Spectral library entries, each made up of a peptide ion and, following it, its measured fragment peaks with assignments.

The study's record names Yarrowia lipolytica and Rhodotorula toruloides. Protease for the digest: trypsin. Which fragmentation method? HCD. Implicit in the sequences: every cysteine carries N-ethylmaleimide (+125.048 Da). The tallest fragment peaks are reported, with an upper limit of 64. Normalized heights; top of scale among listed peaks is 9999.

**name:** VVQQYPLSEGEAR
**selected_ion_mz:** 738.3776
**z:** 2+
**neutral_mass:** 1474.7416
    118.147 <231>
    136.075 <363> "Y immonium"
    144.824 <277>
    151.103 <291>
    171.149 <1066> "a2"
    178.315 <1315>
    199.144 <702> "b2"
    228.135 <411> "int(VQ)"
    239.115 <567>
    240.096 <481>
    246.158 <504> "y2"
    257.124 <1681> "int(QQ)"
    303.332 <344>
    315.405 <347>
    327.202 <1098> "b3"
    420.188 <478> "int(QQY)"
    429.720 <763> "y8 2+"
    432.222 <568> "y4"
    438.231 <393> "b4-NH3"
    455.263 <954> "b4"
    511.250 <393> "y9 2+"
    613.289 <423>
    618.324 <626> "b5"
    621.797 <425>
    625.293 <583>
    630.303 <2392> "y11-H2O 2+"
    648.297 <881> "y6"
    761.376 <490> "y7"
    858.431 <9999> "y8"
    858.567 <288>
    1021.493 <3833> "y9"
    1149.555 <1992> "y10"
    1277.607 <1046> "y11"
Probability correct: 0.99